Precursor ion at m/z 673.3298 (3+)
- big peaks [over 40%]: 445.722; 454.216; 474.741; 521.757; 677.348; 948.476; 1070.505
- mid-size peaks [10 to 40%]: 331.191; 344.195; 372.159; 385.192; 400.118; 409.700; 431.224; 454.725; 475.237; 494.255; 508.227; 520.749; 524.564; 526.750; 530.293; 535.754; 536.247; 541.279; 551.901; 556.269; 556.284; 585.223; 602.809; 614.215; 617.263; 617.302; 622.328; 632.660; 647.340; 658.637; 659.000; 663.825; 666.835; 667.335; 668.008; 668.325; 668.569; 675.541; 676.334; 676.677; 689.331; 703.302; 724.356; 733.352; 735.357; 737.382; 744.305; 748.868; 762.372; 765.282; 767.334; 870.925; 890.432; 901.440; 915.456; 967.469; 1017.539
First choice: AAHRPETGSYPTQQYPSK 60%
Observed mass: 2016.968 Da
Assignments: 474.74 -> y8++ | 948.48 -> y8+ | 1070.51 -> b10+ | 454.22 -> b9++ | 494.26 -> y4+ | 535.75 -> b10++ | 526.75 -> b10-H2O++ | 667.34 -> precursor-H2O+++ | 622.33 -> y5+ | 733.35 -> y6-NH3+ | 556.27 -> y9++

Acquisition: The study examines how germination, homogenisation of sprouts and co-incubation of homogenates from different species enhance proteolysis of seed proteins. Peptides released from chickpea, lentil, mung bean and broccoli were profiled in soaked seeds, sprouted seeds, and homogenised sprouts incubated alone or mixed with other species. Run on timsTOF Pro.